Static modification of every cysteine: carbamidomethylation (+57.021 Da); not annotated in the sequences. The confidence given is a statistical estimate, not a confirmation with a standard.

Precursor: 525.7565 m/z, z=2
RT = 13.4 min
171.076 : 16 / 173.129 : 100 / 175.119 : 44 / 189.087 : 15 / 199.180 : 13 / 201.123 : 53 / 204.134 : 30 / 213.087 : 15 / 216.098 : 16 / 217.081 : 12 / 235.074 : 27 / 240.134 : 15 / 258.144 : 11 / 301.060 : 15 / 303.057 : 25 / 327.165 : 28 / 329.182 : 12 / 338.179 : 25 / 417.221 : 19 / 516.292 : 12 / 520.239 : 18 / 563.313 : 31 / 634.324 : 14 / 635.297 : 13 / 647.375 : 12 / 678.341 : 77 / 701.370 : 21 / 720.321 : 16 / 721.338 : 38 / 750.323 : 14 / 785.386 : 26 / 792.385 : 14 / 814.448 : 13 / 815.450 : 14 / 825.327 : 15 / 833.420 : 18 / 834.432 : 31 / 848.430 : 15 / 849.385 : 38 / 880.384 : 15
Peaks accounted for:
- 175.119: y(1)
- 189.087: a(2)
- 217.081: b(2)
- 563.313: y(5)
- 678.341: y(6)
- 834.432: y(8)
Top hit: ESGVDSTSLR
Match probability: 0.90
Modifications: none
Monoisotopic mass: 1049.4989 Da
Mass error: -0.4 ppm
Matched intensity: 22%
Cleavages seen: 4 of 9
Observed mass: 1049.498 Da
Order not fixed by the main ion series: E1-S2, G3-V4, S6-L9

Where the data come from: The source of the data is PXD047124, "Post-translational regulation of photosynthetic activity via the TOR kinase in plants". In terms of species, the sample is from Nicotiana benthamiana. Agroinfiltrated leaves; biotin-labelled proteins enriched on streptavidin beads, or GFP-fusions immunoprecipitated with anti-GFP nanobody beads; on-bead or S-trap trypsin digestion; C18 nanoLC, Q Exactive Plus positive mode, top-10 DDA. Peptides were generated by digestion with trypsin. Peptide fragmentation: HCD.